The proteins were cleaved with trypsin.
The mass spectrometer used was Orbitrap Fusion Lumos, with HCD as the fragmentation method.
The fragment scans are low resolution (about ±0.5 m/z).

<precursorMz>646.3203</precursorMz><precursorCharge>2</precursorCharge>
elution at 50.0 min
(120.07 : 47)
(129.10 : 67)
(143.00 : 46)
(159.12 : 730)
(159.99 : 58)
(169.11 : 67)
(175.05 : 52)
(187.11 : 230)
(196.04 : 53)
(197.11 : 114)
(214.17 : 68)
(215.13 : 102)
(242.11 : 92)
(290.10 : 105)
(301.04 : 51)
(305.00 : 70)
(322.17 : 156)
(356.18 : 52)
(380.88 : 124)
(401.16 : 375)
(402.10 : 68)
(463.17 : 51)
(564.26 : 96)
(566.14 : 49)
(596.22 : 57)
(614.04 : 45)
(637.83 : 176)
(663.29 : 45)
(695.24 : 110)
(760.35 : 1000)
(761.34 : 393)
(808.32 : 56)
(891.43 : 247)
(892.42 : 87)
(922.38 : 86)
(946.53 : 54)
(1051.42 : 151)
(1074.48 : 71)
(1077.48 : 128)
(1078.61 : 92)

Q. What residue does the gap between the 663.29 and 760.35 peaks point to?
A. A residue mass of 97.05, that of proline (P), matches the observed gap of 97.06.

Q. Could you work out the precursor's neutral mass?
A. Mass (neutral) 1290.626 Da, computed as (m/z − 1.00728) × 2.

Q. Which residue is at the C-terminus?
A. That is lysine (K).

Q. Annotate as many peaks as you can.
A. 129.10 [y1-H2O], 159.12 [imm(W)], 187.11 [a2], 197.11 [b2-H2O], 215.13 [b2], 305.00 [y3], 380.88 [y8 2+], 401.16 [b3], 402.10 [b3 M+1], 463.17 [y5], 564.26 [y6], 663.29 [y7], 760.35 [y8], 761.34 [y8 M+1], 891.43 [y9], 892.42 [y9 M+1], 1074.48 [b10], 1077.48 [y10], 1078.61 [y10 M+1]

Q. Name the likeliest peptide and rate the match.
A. DVWMPVTSASAK, probability 0.99

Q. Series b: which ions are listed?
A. b2, b3 and b10.

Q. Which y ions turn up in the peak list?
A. y3, y5, y6, y7, y8, y9 and y10.

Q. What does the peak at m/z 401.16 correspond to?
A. m/z 401.16 is due to b3, that is, the first 3 residues (DVW), charge 1+.

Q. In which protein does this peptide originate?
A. Titin (TTN, Q8WZ42), residues 17884 to 17895.